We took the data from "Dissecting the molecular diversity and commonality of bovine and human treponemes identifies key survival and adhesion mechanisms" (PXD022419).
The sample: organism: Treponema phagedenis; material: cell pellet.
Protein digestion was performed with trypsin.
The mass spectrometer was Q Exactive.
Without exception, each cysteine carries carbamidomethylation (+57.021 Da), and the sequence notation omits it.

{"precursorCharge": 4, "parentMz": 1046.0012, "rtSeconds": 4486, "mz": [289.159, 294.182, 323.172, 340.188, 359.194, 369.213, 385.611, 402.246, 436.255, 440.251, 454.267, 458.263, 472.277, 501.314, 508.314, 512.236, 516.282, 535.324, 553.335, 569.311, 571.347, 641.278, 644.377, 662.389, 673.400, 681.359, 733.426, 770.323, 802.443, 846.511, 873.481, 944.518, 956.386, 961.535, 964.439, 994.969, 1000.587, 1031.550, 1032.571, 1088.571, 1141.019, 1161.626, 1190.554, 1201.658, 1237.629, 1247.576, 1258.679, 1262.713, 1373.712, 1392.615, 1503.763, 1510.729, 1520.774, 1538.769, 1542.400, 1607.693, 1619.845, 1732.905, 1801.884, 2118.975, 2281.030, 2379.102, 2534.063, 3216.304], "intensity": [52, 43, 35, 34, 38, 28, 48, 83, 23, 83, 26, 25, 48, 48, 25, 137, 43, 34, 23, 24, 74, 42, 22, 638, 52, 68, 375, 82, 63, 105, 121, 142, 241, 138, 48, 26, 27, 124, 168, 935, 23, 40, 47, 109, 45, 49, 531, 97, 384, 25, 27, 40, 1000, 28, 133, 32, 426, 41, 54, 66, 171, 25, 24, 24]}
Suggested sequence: APKPEPIGPIYVCN[Deamidated]GCAYEYVPELGDEEADIAPGTLFK
Conf.: 85%
Close rivals: something unlisted 15%
Molecular formula: C189H282N42O61S2
Mass error: +1.4 ppm
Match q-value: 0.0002
Source protein: Cyclohex-1-ene-1-carbonyl-CoA dehydrogenase (FUT82_13575, A0A0B7GZ80)
Measured neutral mass: 4179.976 Da
Identified fragments: y2 at 294.182; int EPI at 340.188; int PGTL at 369.213; y4 at 508.314; int PELGD at 512.236; int PGTLF at 516.282; int PELGDE at 641.278; y6-H2O at 644.377; y6 at 662.389; b7 at 733.426; y8 at 846.511; y9-NH3 at 944.518; y9 at 961.535; b18++ at 994.969; b10 at 1000.587; y10 at 1032.571; b20++ at 1141.019; y11 at 1161.626; b21++ at 1190.554; b12 at 1262.713; y17 at 1801.884; b20 at 2281.030